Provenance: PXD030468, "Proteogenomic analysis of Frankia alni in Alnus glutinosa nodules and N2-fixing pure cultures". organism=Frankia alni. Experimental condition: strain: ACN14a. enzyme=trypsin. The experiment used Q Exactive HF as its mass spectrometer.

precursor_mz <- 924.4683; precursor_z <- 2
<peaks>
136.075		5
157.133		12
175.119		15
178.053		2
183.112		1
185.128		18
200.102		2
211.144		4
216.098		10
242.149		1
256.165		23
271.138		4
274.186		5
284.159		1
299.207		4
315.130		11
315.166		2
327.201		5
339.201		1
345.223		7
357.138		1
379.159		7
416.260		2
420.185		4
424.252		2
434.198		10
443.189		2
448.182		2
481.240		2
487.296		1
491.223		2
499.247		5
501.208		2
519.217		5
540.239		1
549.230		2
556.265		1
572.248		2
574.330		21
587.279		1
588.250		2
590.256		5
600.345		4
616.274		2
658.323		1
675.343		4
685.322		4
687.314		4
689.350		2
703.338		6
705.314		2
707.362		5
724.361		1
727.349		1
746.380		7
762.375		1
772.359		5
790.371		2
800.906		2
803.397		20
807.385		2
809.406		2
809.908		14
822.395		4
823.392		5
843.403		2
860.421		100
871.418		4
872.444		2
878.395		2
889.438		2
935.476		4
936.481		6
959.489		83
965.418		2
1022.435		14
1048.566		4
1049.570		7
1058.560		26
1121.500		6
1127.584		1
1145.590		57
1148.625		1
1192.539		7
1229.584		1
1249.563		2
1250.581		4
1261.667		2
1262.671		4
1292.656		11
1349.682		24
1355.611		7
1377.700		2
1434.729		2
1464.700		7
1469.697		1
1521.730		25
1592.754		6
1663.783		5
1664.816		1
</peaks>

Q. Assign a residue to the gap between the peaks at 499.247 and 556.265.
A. Gap 57.018: glycine (G), residue mass 57.021.

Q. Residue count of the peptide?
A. The peptide is 21 residues long.

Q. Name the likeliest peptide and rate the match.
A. AIAAGDGFSVVGGGDSAAAVR, 0.99

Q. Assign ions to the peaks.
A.
175.119 → y1
274.186 → y2
345.223 → y3
416.260 → y4
487.296 → y5
574.330 → y6
689.350 → y7
746.380 → y8
803.397 → y9
860.421 → y10
959.489 → y11
1058.560 → y12
1145.590 → y13
1292.656 → y14
1349.682 → y15
675.343 → y15++
1464.700 → y16
1521.730 → y17
1592.754 → y18
1663.783 → y19
185.128 → b2
256.165 → b3
327.201 → b4
499.247 → b6
556.265 → b7
703.338 → b8
790.371 → b9
889.438 → b10
843.403 → y10-NH3
1127.584 → y13-H2O
823.392 → y19-H2O++
481.240 → b6-H2O
685.322 → b8-H2O
772.359 → b9-H2O
871.418 → b10-H2O
157.133 → a2
299.207 → a4
762.375 → a9
200.102 → internal-AAG
242.149 → internal-AAV
271.138 → internal-VGGG
315.130 → internal-AAGD

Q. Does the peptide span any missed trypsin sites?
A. None were missed.

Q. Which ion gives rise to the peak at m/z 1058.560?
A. The signal at m/z 1058.560 is annotated y12: the last 12 residues (VVGGGDSAAAVR), charge 1+.

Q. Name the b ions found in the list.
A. b2, b3, b4, b6, b7, b8, b9 and b10.

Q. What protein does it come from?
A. Phosphoglycerate kinase (pgk, Q0RH06), residues 344 to 364.